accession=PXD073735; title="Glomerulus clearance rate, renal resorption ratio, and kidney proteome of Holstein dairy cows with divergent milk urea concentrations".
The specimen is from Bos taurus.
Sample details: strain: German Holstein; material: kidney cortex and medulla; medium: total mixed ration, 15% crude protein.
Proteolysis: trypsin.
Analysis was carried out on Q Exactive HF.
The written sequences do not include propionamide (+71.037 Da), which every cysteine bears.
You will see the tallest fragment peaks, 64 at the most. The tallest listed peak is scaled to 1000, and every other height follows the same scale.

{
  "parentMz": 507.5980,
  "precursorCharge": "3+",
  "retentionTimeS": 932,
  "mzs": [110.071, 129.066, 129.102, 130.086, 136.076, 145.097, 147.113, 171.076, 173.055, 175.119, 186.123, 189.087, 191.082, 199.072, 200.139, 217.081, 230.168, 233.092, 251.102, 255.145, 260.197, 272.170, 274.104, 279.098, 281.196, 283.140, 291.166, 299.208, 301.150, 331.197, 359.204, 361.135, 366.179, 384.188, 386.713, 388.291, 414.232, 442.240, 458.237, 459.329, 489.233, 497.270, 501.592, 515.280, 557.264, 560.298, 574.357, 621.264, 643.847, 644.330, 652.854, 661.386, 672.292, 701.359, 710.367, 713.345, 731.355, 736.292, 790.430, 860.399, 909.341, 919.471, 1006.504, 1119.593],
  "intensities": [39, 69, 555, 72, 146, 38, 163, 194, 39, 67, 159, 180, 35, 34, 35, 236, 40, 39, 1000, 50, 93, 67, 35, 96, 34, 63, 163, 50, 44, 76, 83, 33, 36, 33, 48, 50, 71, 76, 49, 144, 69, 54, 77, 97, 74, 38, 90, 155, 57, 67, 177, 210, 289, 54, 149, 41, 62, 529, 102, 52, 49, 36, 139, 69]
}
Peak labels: 147.113 -> y1; 260.197 -> y2; 388.291 -> y3; 459.329 -> y4; 230.168 -> y4++; 574.357 -> y5; 661.386 -> y6; 331.197 -> y6++; 790.430 -> y7; 919.471 -> y8; 1006.504 -> y9; 1119.593 -> y10; 560.298 -> y10++; 652.854 -> y12++; 710.367 -> y13++; 217.081 -> b2; 274.104 -> b3; 515.280 -> b5; 731.355 -> b7; 366.179 -> b7++; 860.399 -> b8; 129.102 -> y1-H2O; 130.086 -> y1-NH3; 386.713 -> y7-H2O++; 643.847 -> y12-H2O++; 701.359 -> y13-H2O++; 199.072 -> b2-H2O; 384.188 -> b4-H2O; 497.270 -> b5-H2O; 713.345 -> b7-H2O; 189.087 -> a2; 501.592 -> precursor-H2O+++; 299.208 -> int. GKI; 301.150 -> int. DGK; 414.232 -> int. DGKI
Putative IDs:
#1 TDGKISEESDAKLK (prob. 0.99)
Modified residues: none
Calculated monoisotopic mass: 1519.7730 Da
Error: -0.5 ppm
Matched intensity: 48%
Bonds covered: 13 of 13
Organism: Bos taurus